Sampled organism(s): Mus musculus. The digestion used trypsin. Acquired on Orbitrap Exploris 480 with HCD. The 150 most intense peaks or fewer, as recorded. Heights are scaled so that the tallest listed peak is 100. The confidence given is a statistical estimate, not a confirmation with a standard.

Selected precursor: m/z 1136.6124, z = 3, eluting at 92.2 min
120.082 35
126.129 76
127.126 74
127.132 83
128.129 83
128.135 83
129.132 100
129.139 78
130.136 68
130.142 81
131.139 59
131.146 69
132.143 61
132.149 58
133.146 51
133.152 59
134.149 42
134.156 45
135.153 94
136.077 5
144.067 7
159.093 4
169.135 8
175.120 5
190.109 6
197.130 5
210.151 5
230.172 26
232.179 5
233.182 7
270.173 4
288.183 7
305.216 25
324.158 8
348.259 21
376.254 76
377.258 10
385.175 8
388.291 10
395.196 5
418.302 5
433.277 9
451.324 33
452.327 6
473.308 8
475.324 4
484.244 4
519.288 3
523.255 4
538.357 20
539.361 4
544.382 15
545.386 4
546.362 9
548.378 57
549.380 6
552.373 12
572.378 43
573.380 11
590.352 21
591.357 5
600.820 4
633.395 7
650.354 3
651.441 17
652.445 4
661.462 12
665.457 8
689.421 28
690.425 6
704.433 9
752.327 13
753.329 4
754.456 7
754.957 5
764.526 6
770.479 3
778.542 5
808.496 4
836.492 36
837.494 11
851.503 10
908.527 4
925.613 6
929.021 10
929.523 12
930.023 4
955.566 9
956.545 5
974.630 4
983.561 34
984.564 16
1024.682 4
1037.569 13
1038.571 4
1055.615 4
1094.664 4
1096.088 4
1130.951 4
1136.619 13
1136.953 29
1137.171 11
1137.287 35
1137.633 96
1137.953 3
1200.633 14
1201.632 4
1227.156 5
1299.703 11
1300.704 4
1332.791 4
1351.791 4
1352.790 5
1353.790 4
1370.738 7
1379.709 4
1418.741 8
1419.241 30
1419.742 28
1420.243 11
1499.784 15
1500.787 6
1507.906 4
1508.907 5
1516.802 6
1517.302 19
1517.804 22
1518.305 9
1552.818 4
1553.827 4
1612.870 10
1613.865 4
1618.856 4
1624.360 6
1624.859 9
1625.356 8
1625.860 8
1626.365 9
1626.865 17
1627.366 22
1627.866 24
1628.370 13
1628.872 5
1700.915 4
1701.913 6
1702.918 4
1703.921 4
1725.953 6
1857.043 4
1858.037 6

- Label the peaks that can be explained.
  120.082 = immonium F | 126.129 = reporter ion | 127.126 = reporter ion | 127.132 = reporter ion | 128.129 = reporter ion | 128.135 = reporter ion | 129.132 = reporter ion | 129.139 = reporter ion | 130.136 = reporter ion | 130.142 = reporter ion | 131.139 = reporter ion | 131.146 = reporter ion | 132.143 = reporter ion | 132.149 = reporter ion | 133.146 = reporter ion | 133.152 = reporter ion | 134.149 = reporter ion | 134.156 = reporter ion | 135.153 = reporter ion | 136.077 = immonium Y | 159.093 = immonium W | 305.216 = cleaved tag | 348.259 = a1 | 376.254 = b1 | 377.258 = b1 13C | 385.175 = int PTGE | 451.324 = y1 | 452.327 = y1 13C | 473.308 = b2 | 484.244 = int PTGEV | 538.357 = y2 | 539.361 = y2 13C | 544.382 = a3 | 545.386 = a3 13C | 572.378 = b3 | 573.380 = b3 13C | 651.441 = y3 | 652.445 = y3 13C | 754.456 = y11++ | 754.957 = y11++ 13C | 764.526 = y4 | 770.479 = b5 | 929.021 = y14++ | 929.523 = y14++ 13C | 930.023 = y14++ 13C2 | 956.545 = b7 | 1055.615 = b8 | 1094.664 = y7 | 1130.951 = precursor-NH3+++ | 1136.619 = precursor+++ | 1136.953 = precursor+++ 13C | 1137.287 = precursor+++ 13C2 | 1351.791 = y10 | 1352.790 = y10 13C | 1353.790 = y10 13C2 | 1418.741 = y23++ | 1507.906 = y11 | 1508.907 = y11 13C | 1516.802 = y25++ | 1517.302 = y25++ 13C | 1517.804 = y25++ 13C2 | 1518.305 = y25++ 13C3 | 1857.043 = y14 | 1858.037 = y14 13C

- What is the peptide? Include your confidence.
  1. (tmtpro)-APVPTGEVYFADSFDRGSLSGWILSK(tmtpro) | 0.90